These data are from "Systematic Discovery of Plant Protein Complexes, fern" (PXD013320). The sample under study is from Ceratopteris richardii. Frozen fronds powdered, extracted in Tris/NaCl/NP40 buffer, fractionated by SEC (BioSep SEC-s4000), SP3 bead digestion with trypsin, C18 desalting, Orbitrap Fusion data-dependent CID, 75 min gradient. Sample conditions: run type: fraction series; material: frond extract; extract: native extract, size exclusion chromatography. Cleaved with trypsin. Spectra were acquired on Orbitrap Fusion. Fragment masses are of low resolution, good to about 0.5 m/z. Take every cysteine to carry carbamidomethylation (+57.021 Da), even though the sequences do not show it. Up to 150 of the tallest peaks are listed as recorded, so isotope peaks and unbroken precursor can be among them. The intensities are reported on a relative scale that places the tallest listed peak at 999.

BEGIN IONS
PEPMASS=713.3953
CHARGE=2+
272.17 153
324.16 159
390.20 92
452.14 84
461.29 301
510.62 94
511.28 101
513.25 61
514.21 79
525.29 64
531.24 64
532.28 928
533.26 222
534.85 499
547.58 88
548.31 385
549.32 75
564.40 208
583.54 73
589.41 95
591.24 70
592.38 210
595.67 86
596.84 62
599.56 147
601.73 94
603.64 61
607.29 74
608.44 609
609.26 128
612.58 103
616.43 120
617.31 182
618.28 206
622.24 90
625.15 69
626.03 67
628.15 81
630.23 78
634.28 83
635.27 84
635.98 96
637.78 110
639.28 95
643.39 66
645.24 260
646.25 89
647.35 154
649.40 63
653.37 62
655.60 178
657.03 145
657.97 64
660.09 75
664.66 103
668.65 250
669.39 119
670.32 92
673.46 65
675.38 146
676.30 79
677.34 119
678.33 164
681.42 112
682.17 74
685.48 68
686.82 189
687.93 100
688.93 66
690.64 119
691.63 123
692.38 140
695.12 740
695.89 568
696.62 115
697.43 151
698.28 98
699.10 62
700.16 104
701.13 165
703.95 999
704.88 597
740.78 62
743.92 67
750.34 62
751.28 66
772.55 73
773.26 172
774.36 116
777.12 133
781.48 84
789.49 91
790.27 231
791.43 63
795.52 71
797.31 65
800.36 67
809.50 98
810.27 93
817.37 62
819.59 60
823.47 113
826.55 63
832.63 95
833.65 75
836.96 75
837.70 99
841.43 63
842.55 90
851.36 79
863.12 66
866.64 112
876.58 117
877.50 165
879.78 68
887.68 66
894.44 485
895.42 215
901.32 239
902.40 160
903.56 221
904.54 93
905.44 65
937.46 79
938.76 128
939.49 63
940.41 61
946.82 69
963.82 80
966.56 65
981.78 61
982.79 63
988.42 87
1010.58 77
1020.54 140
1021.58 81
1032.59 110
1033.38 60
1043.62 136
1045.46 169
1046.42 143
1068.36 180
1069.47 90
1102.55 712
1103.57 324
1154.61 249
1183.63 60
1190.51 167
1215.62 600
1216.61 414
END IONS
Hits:
- PILGGSQQLPYPR: 99%
Modified residues: none
Elemental formula: C65H104N18O18
Monoisotopic mass: 1424.7776 Da
Mass error: -1.1 ppm
Matched intensity: 27%
Bond coverage: 9 of 12
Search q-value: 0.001
From protein: Lipoxygenase (KP509_04G085100, A0A8T2UYV8)
Protein positions: 298-310
Species: Ceratopteris richardii
Matched peaks:
m/z 272.17: y(2) +PR
m/z 532.28: y(4) +PY
m/z 645.24: y(5) +L
m/z 988.42: y(8) +SQQ
m/z 1045.46: y(9) +G
m/z 1102.55: y(10) +G
m/z 1215.62: y(11) +L
m/z 608.44: y(11)^2
m/z 324.16: b(3) +PIL
m/z 525.29: b(6) +GGS
m/z 653.37: b(7) +Q
m/z 781.48: b(8) +Q
m/z 894.44: b(9) +L
m/z 1154.61: b(11) +PY
m/z 533.26: y(4) 13C
m/z 646.25: y(5) 13C
m/z 895.42: b(9) 13C
m/z 1046.42: y(9) 13C
m/z 1103.57: y(10) 13C
m/z 1216.61: y(11) 13C